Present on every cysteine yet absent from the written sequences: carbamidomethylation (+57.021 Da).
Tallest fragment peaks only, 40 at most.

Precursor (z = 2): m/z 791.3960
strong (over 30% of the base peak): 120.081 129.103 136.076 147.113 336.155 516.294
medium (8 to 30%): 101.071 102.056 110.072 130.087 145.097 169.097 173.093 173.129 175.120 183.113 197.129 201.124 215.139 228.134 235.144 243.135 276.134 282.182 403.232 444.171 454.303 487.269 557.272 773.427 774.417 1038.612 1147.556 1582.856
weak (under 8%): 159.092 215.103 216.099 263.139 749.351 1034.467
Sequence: TAYVLADVMDDQLK
Conf.: probable, 90%
PTMs: none
Calculated monoisotopic mass: 1580.7756 Da
Error: +1.2 ppm
Share of listed intensity explained: 39%
Bonds covered: 6 of 13
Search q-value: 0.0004
Protein: Protein virilizer homolog (VIRMA, Q69YN4)
Organism: Homo sapiens
Neutral mass: 1580.777 Da
Order not shown by the fragments: T1-A2, A6-V8, M9-L13
Fragment ions: 147.113 y1 +K, 749.351 y6, 1034.467 y9 +ADV, 1147.556 y10 +L, 173.093 b2 +TA, 336.155 b3 +Y, 129.103 y1-H2O, 130.087 y1-NH3, 145.097 a2, 101.071 imm Q, 136.076 imm Y

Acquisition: Sample: Homo sapiens. Conditions of this sample: strain: HCT116 RAD21-mAID-mClover OsTIR1; material: chromatin-bound protein immunoprecipitate. Protein cleavage by trypsin. The mass spectrometer used for acquisition was Q Exactive. Where isotope peaks gave a fragment's charge, it was converted to its singly charged m/z.